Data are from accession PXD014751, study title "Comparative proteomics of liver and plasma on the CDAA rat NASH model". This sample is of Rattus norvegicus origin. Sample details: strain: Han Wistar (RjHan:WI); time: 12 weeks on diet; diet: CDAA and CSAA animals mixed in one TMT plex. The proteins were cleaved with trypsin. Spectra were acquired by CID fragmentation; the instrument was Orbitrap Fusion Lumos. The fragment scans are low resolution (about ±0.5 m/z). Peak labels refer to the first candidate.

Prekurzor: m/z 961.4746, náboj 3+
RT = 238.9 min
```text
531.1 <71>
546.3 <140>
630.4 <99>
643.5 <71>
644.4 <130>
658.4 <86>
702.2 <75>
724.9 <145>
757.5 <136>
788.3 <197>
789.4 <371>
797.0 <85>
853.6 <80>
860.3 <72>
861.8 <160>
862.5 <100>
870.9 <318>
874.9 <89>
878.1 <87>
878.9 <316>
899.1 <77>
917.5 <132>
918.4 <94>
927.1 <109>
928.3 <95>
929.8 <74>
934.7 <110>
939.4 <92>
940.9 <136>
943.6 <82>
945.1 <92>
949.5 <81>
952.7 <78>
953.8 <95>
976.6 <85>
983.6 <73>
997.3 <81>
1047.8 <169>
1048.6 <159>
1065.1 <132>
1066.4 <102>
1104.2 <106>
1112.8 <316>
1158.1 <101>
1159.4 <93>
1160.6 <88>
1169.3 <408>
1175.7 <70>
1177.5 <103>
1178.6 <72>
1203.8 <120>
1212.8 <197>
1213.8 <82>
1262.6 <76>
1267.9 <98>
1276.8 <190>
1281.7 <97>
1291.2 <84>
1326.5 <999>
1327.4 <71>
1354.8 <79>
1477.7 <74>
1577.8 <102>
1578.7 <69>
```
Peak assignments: y5 at 546.3; y7 at 788.3; y8 at 917.5; y10 at 1177.5; y16(2+) at 940.9; b4 at 658.4; b9 at 1262.6; b11 at 1477.7; b12(2+) at 797.0; b13(2+) at 853.6; b14(2+) at 927.1; b15(2+) at 983.6; b18(2+) at 1169.3; b19(2+) at 1212.8; b20(2+) at 1276.8; b21(2+) at 1326.5; b22(2+) at 1354.8; b19-H2O(2+) at 1203.8; a4 at 630.4; b17(2+) or y19(2+) at 1112.8; y8 M+1 at 918.4; y10 M+1 at 1178.6
Putative IDs: {"[TMT6plex]-IVDTPC[Carbamidomethyl]SEMNTDIFLEEISQVGR": "very likely, 90%"}
Mods: a TMT 6/10/11-plex tag on the N-terminus and carbamidomethylation on C6
Molecular formula: C120[13C]4H201N30[15N]O43S2
Monoisotopic mass: 2881.4041 Da
Protein match: Aminopeptidase-like 1 (Npepl1, A0A8I5Y6D5)
Location: 184-206
Organism: Rattus norvegicus
Neutral mass: 2881.402 Da
Residues the ladder does not order: I1-T4, P5-S7, E8-M9, N10-T11, E17-I18